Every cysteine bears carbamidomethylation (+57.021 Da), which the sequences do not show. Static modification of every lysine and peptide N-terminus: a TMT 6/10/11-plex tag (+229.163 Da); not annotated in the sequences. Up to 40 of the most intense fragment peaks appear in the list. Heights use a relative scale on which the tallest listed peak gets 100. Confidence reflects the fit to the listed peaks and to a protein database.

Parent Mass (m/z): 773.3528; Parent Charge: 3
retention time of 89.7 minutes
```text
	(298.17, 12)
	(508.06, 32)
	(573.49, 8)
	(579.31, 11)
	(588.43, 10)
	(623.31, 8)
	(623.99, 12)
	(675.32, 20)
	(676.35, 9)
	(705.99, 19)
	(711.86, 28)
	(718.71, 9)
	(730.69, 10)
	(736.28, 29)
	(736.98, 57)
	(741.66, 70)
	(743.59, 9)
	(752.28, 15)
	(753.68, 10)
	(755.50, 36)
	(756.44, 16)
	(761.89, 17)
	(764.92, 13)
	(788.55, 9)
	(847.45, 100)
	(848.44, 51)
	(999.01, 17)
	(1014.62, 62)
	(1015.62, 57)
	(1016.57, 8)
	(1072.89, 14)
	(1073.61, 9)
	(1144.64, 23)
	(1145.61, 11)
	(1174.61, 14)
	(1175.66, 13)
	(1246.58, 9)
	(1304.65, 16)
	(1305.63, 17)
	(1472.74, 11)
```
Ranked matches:
- QNCSQPEACPEISHFER, probability 99%
Calculated monoisotopic mass: 2317.0419 Da
Precursor error: -2.3 ppm
Matched intensity: 50%
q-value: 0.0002
Source protein: Interleukin-6 receptor subunit beta (Il6st, Q00560)
Organism: Mus musculus
Precursor neutral mass: 2317.037 Da
Order not shown by the fragments: Q1-Q5, P6-E7, P10-E11, H14-E16
Matched peaks:
y4+: 588.43
y5+: 675.32
y6+: 788.55
y8+: 1014.62
y8++: 508.06
y9+: 1174.61
y10++: 623.31
y12++: 736.28
b5+: 847.45
b7+: 1073.61
b8+: 1144.64
b9+: 1304.65
b16++: 1072.89
b15-H2O++: 999.01
y5+ M+1: 676.35
b5+ M+1: 848.44
b8+ M+1: 1145.61
y9+ M+1: 1175.66

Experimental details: Species sampled: Mus musculus. The sample: strain: NIH3T3; material: cell lysate; extract: biotinylated 20(S)-hydroxycholesterol probe pulldown; method: TMT10plex labelling, real-time search. The peptides come from proteins digested with trypsin. MS2 fragmentation method: CID. The fragment scans are low resolution (about ±0.5 m/z).